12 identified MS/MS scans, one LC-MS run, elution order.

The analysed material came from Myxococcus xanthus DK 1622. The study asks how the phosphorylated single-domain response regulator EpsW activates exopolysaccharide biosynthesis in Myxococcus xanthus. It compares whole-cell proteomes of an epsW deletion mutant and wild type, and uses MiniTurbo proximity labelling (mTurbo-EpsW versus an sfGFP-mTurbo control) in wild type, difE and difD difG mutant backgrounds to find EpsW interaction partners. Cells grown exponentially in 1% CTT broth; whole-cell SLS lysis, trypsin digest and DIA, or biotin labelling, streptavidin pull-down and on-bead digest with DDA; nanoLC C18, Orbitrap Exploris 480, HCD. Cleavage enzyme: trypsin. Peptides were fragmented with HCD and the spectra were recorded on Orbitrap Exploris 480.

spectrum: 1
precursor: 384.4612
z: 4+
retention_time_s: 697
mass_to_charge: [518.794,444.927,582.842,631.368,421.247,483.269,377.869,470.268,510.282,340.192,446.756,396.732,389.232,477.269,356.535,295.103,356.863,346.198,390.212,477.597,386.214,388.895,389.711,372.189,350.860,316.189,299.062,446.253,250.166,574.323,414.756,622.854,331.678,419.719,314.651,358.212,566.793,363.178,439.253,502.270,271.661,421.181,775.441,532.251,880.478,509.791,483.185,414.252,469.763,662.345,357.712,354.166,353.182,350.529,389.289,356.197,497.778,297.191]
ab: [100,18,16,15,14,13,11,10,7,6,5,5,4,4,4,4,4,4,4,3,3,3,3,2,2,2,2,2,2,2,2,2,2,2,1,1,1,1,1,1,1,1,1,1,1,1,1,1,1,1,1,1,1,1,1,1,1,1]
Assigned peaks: 386.214 (y3) | 271.661 (y4^2) | 340.192 (y5^2) | 396.732 (y6^2) | 470.268 (y7^2) | 518.794 (y8^2) | 346.198 (y8^3) | 582.842 (y9^2) | 388.895 (y9^3) | 631.368 (y10^2) | 421.247 (y10^3) | 316.189 (y10^4) | 444.927 (y11^3) | 483.269 (y12^3) | 372.189 (b7^2) | 662.345 (y5-NH3) | 331.678 (y5-NH3^2) | 775.441 (y6-NH3) | 510.282 (y8-NH3^2) | 574.323 (y9-NH3^2) | 622.854 (y10-NH3^2) | 566.793 (b10-NH3^2) | 297.191 (internal-APK) | 358.212 (internal-PFL)
Proposed peptide: SDAPKPFLHRPNR
Chance of being right: 0.99
Taxon: Myxococcus xanthus

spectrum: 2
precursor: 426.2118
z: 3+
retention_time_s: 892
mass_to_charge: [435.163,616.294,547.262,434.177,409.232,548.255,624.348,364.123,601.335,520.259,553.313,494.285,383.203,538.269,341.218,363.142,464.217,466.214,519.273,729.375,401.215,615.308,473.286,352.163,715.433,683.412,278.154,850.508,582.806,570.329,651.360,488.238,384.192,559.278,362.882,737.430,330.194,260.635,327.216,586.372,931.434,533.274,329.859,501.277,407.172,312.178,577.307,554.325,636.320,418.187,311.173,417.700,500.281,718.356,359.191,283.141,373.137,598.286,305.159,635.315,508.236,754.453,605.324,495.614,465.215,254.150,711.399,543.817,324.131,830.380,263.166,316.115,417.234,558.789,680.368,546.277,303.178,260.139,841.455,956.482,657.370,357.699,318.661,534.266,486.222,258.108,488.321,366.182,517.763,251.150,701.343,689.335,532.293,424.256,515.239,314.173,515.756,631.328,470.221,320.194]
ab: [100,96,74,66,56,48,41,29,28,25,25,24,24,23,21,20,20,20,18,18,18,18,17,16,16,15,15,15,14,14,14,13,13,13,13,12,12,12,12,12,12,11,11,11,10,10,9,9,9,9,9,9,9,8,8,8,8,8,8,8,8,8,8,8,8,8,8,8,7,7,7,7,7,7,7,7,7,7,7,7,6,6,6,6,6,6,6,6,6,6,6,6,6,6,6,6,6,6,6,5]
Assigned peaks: 359.191 (y3) | 488.238 (y4) | 559.278 (y5) | 616.294 (y6) | 729.375 (y7) | 364.123 (b3) | 435.163 (b4) | 548.255 (b5) | 718.356 (b7) | 470.221 (y4-H2O) | 598.286 (y6-H2O) | 508.236 (b10-H2O^2) | 407.172 (a4) | 258.108 (internal-GAE) | 316.115 (internal-AED) | 324.131 (internal-HDA) | 373.137 (internal-GAED)
Proposed peptide: (pyro)-QHDALLGAEDPK
Chance of being right: 0.99
Taxon: Myxococcus xanthus
Another precursor seems to contribute: KGNTVDVHYKVDVVK, 4+, precursor 425.99. Ions: 401.215 (b4) | 500.281 (b5) | 615.308 (b6) | 850.508 (y7)

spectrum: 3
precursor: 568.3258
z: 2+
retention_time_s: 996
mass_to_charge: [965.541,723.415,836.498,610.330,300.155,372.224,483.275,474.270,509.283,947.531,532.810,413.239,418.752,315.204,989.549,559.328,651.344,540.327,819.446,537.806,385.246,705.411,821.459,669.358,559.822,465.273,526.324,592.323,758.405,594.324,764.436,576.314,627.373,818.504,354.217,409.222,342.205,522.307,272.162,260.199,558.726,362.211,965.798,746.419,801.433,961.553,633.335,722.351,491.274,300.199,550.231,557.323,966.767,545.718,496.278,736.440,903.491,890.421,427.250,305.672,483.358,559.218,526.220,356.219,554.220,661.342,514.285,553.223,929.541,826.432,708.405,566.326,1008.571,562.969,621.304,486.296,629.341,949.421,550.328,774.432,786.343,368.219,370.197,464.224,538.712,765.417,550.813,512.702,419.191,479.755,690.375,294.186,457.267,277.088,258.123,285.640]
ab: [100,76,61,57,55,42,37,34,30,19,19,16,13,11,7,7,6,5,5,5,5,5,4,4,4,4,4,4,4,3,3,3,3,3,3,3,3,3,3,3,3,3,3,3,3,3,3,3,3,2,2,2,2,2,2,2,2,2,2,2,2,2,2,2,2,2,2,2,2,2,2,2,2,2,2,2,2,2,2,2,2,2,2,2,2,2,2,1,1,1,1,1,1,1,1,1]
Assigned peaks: 315.204 (y3) | 372.224 (y4) | 509.283 (y5) | 610.330 (y6) | 305.672 (y6^2) | 723.415 (y7) | 362.211 (y7^2) | 836.498 (y8) | 418.752 (y8^2) | 965.541 (y9) | 483.275 (y9^2) | 532.810 (y10^2) | 300.155 (b3) | 413.239 (b4) | 526.324 (b5) | 627.373 (b6) | 764.436 (b7) | 821.459 (b8) | 989.549 (b10) | 354.217 (y4-H2O) | 592.323 (y6-H2O) | 705.411 (y7-H2O) | 947.531 (y9-H2O) | 474.270 (y9-H2O^2) | 746.419 (b7-H2O) | 272.162 (a3) | 385.246 (a4) | 736.440 (a7) | 961.553 (a10) | 342.205 (internal-VEL) | 356.219 (internal-ELL) | 409.222 (internal-LTHG) | 457.267 (internal-ELLT)
Proposed peptide: AVELLTHGPAK
Chance of being right: 0.99
Taxon: Myxococcus xanthus

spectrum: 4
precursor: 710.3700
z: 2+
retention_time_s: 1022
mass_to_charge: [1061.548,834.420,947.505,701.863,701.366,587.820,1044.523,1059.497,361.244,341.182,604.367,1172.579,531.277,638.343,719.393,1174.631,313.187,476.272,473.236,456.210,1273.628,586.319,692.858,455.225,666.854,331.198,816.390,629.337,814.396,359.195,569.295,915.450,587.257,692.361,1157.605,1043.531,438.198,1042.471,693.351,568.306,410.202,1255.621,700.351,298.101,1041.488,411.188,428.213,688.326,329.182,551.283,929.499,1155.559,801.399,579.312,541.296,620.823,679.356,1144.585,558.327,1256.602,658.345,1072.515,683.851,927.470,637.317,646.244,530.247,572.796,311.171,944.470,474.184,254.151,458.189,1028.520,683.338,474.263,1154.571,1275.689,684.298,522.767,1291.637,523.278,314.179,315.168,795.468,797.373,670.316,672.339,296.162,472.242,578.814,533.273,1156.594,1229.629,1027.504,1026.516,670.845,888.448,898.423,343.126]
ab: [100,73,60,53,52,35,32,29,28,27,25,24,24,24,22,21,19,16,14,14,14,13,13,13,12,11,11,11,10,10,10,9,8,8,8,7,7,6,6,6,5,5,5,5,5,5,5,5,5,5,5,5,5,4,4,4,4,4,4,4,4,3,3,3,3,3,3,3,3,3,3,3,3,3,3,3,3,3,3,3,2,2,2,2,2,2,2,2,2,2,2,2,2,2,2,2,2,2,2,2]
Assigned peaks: 361.244 (y3) | 476.272 (y4) | 604.367 (y5) | 719.393 (y6) | 834.420 (y7) | 947.505 (y8) | 1061.548 (y9) | 531.277 (y9^2) | 1174.631 (y10) | 587.820 (y10^2) | 1275.689 (y11) | 638.343 (y11^2) | 666.854 (y12^2) | 359.195 (b4) | 473.236 (b5) | 586.319 (b6) | 944.470 (b9) | 1059.497 (b10) | 530.247 (b10^2) | 1172.579 (b11) | 1273.628 (b12) | 637.317 (b12^2) | 929.499 (y8-H2O) | 1043.531 (y9-H2O) | 1044.523 (y9-NH3) | 522.767 (y9-NH3^2) | 1157.605 (y10-NH3) | 578.814 (y10-H2O^2) | 579.312 (y10-NH3^2) | 629.337 (y11-H2O^2) | 658.345 (y12-NH3^2) | 341.182 (b4-H2O) | 455.225 (b5-H2O) | 456.210 (b5-NH3) | 568.306 (b6-H2O) | 569.295 (b6-NH3) | 683.338 (b7-H2O) | 1041.488 (b10-H2O) | 1042.471 (b10-NH3) | 1154.571 (b11-H2O) | 1155.559 (b11-NH3) | 1255.621 (b12-H2O) | 1256.602 (b12-NH3) | 331.198 (a4) | 558.327 (a6) | 1144.585 (a11) | 701.366 (precursor-H2O^2) | 701.863 (precursor-NH3^2) | 311.171 (internal-TLN-H2O) | 329.182 (internal-TLN) | 458.189 (internal-NLDD) | 472.242 (internal-LDDK) | 474.184 (internal-DDKD)
Proposed peptide: SGTLNLDDKDITK
Chance of being right: 0.99
Taxon: Myxococcus xanthus

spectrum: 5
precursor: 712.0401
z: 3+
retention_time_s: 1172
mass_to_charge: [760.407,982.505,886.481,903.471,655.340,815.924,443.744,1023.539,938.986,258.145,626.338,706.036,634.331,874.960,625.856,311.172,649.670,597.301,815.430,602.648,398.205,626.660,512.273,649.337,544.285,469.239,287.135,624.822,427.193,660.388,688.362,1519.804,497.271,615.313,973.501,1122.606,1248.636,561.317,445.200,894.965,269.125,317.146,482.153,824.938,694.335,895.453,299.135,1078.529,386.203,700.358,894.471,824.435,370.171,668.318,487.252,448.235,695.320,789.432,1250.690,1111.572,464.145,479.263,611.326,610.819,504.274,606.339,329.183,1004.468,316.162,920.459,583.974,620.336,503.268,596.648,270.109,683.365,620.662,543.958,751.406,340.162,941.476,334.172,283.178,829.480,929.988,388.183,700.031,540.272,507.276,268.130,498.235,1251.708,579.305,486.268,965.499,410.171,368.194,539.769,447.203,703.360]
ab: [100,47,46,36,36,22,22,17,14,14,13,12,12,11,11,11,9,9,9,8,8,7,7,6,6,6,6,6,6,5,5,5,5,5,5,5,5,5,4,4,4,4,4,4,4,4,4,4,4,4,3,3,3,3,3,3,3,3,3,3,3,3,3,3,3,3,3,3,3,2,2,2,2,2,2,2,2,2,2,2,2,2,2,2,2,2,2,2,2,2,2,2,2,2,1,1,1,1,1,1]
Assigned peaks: 448.235 (y4) | 561.317 (y5) | 660.388 (y6) | 789.432 (y7) | 886.481 (y8) | 443.744 (y8^2) | 1023.539 (y9) | 512.273 (y9^2) | 1122.606 (y10) | 1250.690 (y11) | 625.856 (y11^2) | 683.365 (y12^2) | 1519.804 (y14) | 760.407 (y14^2) | 824.435 (y15^2) | 874.960 (y16^2) | 903.471 (y17^2) | 938.986 (y18^2) | 982.505 (y19^2) | 655.340 (y19^3) | 688.362 (y20^3) | 258.145 (b3) | 329.183 (b4) | 386.203 (b5) | 487.252 (b6) | 615.313 (b7) | 1111.572 (b12) | 1248.636 (b13) | 624.822 (b13^2) | 544.285 (y5-NH3) | 503.268 (y9-H2O^2) | 703.360 (y13-NH3^2) | 751.406 (y14-H2O^2) | 815.430 (y15-H2O^2) | 815.924 (y15-NH3^2) | 894.471 (y17-H2O^2) | 894.965 (y17-NH3^2) | 929.988 (y18-H2O^2) | 973.501 (y19-H2O^2) | 311.172 (b4-H2O) | 368.194 (b5-H2O) | 469.239 (b6-H2O) | 597.301 (b7-H2O) | 706.036 (precursor-H2O^3) | 269.125 (internal-GTQ-H2O) | 270.109 (internal-PGD) | 287.135 (internal-GTQ) | 317.146 (internal-SAGT) | 398.205 (internal-PGDK) | 497.271 (internal-PGDKV) | 634.331 (internal-PGDKVH) | 824.938 (y15^2 13C)
Proposed peptide: AVSAGTQPGDKVHPEVLAAMR
Chance of being right: 0.99
Taxon: Myxococcus xanthus

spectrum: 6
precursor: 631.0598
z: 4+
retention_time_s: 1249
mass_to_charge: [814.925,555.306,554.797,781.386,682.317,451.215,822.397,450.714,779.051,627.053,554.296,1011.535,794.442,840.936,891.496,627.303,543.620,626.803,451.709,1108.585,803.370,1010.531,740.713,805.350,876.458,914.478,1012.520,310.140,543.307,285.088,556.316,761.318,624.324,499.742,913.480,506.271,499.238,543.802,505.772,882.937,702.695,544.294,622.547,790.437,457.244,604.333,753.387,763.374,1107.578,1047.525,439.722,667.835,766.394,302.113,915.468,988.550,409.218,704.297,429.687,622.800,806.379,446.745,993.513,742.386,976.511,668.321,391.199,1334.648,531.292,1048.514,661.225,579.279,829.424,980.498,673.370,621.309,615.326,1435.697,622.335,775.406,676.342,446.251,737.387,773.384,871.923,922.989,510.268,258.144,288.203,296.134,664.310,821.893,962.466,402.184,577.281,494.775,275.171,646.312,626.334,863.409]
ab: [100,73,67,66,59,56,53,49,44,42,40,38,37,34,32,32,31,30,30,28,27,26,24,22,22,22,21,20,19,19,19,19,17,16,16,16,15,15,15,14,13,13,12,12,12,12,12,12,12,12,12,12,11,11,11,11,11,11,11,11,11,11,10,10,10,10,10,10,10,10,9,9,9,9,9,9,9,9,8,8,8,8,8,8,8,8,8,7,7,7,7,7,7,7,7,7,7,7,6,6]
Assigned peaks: 275.171 (y2) | 673.370 (y13^2) | 766.394 (y15^2) | 814.925 (y16^2) | 543.620 (y16^3) | 615.326 (y18^3) | 702.695 (y20^3) | 740.713 (y21^3) | 779.051 (y22^3) | 302.113 (b2) | 258.144 (y2-NH3) | 913.480 (y18-H2O^2) | 661.225 (b5-NH3) | 806.379 (b14-H2O^2) | 626.803 (precursor-NH3^4) | 627.053 (precursor-NH3^4 13C) | 627.303 (precursor-NH3^4 13C2)
Proposed peptide: WDNFDSKPGESRPIPGSSAFAQK
Chance of being right: 0.90
Taxon: Myxococcus xanthus

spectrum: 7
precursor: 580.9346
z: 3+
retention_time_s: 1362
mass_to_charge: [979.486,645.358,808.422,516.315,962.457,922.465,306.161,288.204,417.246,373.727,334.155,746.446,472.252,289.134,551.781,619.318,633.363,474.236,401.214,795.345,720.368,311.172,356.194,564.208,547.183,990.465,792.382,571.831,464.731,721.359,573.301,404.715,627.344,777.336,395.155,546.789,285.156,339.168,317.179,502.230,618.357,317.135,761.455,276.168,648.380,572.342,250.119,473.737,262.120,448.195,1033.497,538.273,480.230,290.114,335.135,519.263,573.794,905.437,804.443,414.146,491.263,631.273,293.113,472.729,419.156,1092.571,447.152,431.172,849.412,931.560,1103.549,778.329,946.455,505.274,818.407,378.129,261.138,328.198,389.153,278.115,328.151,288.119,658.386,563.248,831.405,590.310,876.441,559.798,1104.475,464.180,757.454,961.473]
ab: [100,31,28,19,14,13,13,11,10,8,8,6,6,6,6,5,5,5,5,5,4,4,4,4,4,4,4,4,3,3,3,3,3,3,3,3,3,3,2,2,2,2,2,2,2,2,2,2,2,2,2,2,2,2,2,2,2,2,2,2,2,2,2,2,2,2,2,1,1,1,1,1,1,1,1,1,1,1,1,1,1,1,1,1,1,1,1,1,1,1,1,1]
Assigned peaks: 401.214 (y3) | 472.252 (y4) | 619.318 (y5) | 720.368 (y6) | 849.412 (y7) | 946.455 (y8) | 473.737 (y8^2) | 795.345 (b7) | 831.405 (y7-H2O) | 464.731 (y8-H2O^2) | 777.336 (b7-H2O) | 1104.475 (b10-H2O)
Proposed peptide: DPSHWTAPETFAPER
Chance of being right: 0.90
Taxon: Myxococcus xanthus

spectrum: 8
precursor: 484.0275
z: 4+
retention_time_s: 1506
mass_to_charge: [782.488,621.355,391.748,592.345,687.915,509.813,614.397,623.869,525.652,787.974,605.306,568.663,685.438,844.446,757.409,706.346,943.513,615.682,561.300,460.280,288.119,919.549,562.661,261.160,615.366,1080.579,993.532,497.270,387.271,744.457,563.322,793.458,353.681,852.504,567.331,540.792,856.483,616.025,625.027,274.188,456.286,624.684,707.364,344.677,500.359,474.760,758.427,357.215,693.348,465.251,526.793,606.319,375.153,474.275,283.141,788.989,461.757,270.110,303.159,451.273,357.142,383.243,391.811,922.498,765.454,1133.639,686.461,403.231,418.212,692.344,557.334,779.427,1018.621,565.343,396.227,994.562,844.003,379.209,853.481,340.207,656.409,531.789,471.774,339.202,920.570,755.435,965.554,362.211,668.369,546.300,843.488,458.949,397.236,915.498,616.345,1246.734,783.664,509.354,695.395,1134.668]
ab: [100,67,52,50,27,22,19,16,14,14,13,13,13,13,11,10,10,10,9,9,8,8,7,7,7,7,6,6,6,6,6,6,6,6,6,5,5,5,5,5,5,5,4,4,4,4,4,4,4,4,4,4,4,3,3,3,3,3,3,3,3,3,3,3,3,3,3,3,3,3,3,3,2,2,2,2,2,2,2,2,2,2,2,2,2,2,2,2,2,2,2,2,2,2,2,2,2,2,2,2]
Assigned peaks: 274.188 (y2) | 387.271 (y3) | 500.359 (y4) | 614.397 (y5) | 685.438 (y6) | 782.488 (y7) | 391.748 (y7^2) | 919.549 (y8) | 460.280 (y8^2) | 1018.621 (y9) | 509.813 (y9^2) | 340.207 (y9^3) | 1133.639 (y10) | 567.331 (y10^2) | 1246.734 (y11) | 623.869 (y11^2) | 687.915 (y12^2) | 458.949 (y12^3) | 744.457 (y13^2) | 787.974 (y14^2) | 525.652 (y14^3) | 852.504 (y15^2) | 568.663 (y15^3) | 592.345 (y16^3) | 621.355 (y17^3) | 765.454 (y7-NH3) | 843.488 (y15-H2O^2) | 270.110 (internal-SAE-H2O) | 283.141 (internal-PAN) | 288.119 (internal-SAE) | 357.215 (internal-KLD) | 375.153 (internal-SAES) | 396.227 (internal-PANL) | 456.286 (internal-KLDV)
Proposed peptide: ASAESIKLDVHPANLIVR
Chance of being right: 0.99
Taxon: Myxococcus xanthus

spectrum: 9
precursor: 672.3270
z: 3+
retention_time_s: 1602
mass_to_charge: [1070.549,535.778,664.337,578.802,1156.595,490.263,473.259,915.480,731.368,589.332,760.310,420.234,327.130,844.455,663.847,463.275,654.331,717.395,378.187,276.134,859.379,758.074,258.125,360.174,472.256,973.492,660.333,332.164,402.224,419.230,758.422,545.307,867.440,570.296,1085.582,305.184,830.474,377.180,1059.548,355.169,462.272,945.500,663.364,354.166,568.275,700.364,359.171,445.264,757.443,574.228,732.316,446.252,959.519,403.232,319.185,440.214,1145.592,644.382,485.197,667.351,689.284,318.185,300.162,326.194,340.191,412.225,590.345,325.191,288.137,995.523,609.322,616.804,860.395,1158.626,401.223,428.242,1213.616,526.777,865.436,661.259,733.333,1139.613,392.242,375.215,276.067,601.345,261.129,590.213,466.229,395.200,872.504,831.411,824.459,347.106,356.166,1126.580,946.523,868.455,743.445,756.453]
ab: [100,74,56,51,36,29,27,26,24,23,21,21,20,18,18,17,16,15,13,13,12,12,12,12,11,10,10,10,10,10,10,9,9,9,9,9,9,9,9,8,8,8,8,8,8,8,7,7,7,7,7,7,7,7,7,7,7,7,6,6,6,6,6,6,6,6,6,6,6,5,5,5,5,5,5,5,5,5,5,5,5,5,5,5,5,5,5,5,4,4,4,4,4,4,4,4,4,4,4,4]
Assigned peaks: 305.184 (y3) | 490.263 (y5) | 589.332 (y6) | 717.395 (y7) | 830.474 (y8) | 945.500 (y9) | 473.259 (y9^2) | 1059.548 (y10) | 1156.595 (y11) | 578.802 (y11^2) | 574.228 (b6) | 760.310 (b7) | 859.379 (b8) | 472.256 (y5-H2O) | 700.364 (y7-NH3) | 570.296 (y11-NH3^2) | 732.316 (a7) | 327.130 (internal-PND) | 440.214 (internal-PNDL) | 568.275 (internal-PNDLQ)
Proposed peptide: AVC(cam)DAGWVPNDLQVGQTGK
Chance of being right: 0.99
Taxon: Myxococcus xanthus

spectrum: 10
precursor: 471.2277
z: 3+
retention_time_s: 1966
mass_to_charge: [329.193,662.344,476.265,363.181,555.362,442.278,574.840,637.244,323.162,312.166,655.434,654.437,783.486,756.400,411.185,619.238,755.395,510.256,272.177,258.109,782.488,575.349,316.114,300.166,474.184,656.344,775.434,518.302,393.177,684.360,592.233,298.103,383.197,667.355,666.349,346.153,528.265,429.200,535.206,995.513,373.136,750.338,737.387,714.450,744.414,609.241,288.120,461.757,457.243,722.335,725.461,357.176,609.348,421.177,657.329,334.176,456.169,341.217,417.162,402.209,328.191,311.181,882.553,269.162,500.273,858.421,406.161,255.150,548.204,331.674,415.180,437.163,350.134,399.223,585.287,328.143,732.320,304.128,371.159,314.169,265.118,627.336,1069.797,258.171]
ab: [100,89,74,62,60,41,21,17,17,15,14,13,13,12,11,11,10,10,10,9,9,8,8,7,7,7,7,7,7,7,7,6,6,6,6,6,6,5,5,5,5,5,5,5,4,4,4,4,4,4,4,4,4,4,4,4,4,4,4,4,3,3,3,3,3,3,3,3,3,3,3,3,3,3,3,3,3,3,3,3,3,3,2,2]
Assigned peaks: 363.181 (y3) | 476.265 (y4) | 662.344 (y5) | 331.674 (y5^2) | 775.434 (y6) | 995.513 (y8) | 288.120 (b3) | 417.162 (b4) | 474.184 (b5) | 637.244 (b6) | 750.338 (b7) | 346.153 (y3-NH3) | 323.162 (y5-NH3^2) | 456.169 (b5-H2O) | 619.238 (b6-H2O) | 732.320 (b7-H2O) | 722.335 (a7) | 258.109 (internal-AEG) | 334.176 (internal-GYI) | 350.134 (internal-EGY) | 373.136 (internal-DAEG)
Proposed peptide: TDAEGYIWLMGR
Chance of being right: 0.99
Taxon: Myxococcus xanthus
Another precursor seems to contribute: EADLVVGAVLIPGR, 3+, precursor 470.28. Ions: 316.114 (b3) | 329.193 (y3) | 429.200 (b4) | 442.278 (y4) | 528.265 (b5) | 555.362 (y5) | 627.336 (b6) | 684.360 (b7) | 755.395 (b8) | 782.488 (y8)

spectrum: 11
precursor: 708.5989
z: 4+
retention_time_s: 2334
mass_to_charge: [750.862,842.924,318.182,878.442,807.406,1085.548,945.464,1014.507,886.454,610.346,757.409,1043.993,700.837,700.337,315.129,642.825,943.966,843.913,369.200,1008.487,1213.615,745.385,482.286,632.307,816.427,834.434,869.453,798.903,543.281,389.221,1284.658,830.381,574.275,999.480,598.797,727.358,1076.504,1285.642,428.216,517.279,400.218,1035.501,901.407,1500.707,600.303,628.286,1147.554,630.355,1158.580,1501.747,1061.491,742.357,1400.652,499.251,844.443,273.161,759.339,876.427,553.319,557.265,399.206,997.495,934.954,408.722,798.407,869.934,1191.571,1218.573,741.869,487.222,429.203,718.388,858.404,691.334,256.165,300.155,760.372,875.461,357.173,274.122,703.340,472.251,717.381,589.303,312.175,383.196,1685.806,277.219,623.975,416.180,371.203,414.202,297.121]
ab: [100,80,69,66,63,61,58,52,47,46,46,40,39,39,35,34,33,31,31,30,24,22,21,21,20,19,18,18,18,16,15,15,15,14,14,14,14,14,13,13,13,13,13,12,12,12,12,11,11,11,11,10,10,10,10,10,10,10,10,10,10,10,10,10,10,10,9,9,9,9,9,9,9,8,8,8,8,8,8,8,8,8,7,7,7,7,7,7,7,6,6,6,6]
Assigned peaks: 312.175 (y2) | 369.200 (y3) | 482.286 (y4) | 553.319 (y5) | 610.346 (y6) | 757.409 (y7) | 886.454 (y8) | 1014.507 (y9) | 1085.548 (y10) | 543.281 (y10^2) | 1213.615 (y11) | 1284.658 (y12) | 642.825 (y12^2) | 700.337 (y13^2) | 1500.707 (y14) | 750.862 (y14^2) | 807.406 (y15^2) | 842.924 (y16^2) | 878.442 (y17^2) | 943.966 (y18^2) | 1008.487 (y19^2) | 1043.993 (y20^2) | 318.182 (b3) | 389.221 (b4) | 517.279 (b6) | 632.307 (b7) | 745.385 (b8) | 816.427 (b9) | 945.464 (b10) | 1076.504 (b11) | 1147.554 (b12) | 1218.573 (b13) | 997.495 (y9-NH3) | 499.251 (y9-NH3^2) | 598.797 (y11-NH3^2) | 691.334 (y13-H2O^2) | 741.869 (y14-H2O^2) | 742.357 (y14-NH3^2) | 798.903 (y15-NH3^2) | 869.453 (y17-H2O^2) | 869.934 (y17-NH3^2) | 934.954 (y18-H2O^2) | 999.480 (y19-H2O^2) | 1035.501 (y20-NH3^2) | 371.203 (b4-H2O) | 798.407 (b9-H2O) | 256.165 (internal-AAL) | 274.122 (internal-MAA) | 300.155 (internal-ADI) | 315.129 (internal-DAQ) | 416.180 (internal-TDAQ) | 700.837 (y13^2 13C)
Proposed peptide: AFVAGADIAEMAALTDAQAQEFGALGHR
Chance of being right: 0.99
Taxon: Myxococcus xanthus

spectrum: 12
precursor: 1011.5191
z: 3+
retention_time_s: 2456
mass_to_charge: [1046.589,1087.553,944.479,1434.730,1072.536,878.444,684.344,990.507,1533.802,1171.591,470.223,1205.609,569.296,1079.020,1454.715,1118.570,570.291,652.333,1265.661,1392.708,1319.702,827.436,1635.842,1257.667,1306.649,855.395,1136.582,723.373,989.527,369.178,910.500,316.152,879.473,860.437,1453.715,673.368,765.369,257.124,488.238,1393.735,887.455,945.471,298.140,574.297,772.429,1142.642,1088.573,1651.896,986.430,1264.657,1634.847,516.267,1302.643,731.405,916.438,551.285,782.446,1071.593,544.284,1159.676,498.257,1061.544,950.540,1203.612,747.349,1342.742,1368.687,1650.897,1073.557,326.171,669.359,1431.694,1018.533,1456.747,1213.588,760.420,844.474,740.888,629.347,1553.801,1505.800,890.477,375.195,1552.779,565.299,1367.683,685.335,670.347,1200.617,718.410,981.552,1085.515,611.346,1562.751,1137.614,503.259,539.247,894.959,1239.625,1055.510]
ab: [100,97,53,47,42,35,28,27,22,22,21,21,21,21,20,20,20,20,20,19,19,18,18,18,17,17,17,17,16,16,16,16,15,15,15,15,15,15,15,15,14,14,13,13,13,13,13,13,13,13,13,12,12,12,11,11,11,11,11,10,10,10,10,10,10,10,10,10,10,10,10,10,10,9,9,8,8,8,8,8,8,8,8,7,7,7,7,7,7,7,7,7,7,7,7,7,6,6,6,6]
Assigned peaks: 760.420 (y7) | 990.507 (y9) | 1061.544 (y10) | 1118.570 (y11) | 1205.609 (y12) | 1306.649 (y13) | 1453.715 (y14) | 1552.779 (y15) | 257.124 (b2) | 669.359 (b6) | 782.446 (b7) | 910.500 (b9) | 1367.683 (b13) | 539.247 (b5-NH3) | 652.333 (b6-NH3) | 1368.687 (b13 13C) | 1454.715 (y14 13C)
Proposed peptide: QQVAELIGAAEQEIVFTSGATESDNLAIK
Chance of being right: 0.90
Taxon: Myxococcus xanthus
Another precursor seems to contribute: DVTATVDC(cam)IPLIASSIMSK, 2+, precursor 1011.02. Ions: 316.152 (b3) | 488.238 (b5) | 565.299 (y5) | 723.373 (y7) | 1046.589 (y10) | 1159.676 (y11) | 1319.702 (y12) | 1434.730 (y13) | 1533.802 (y14) | 1634.847 (y15)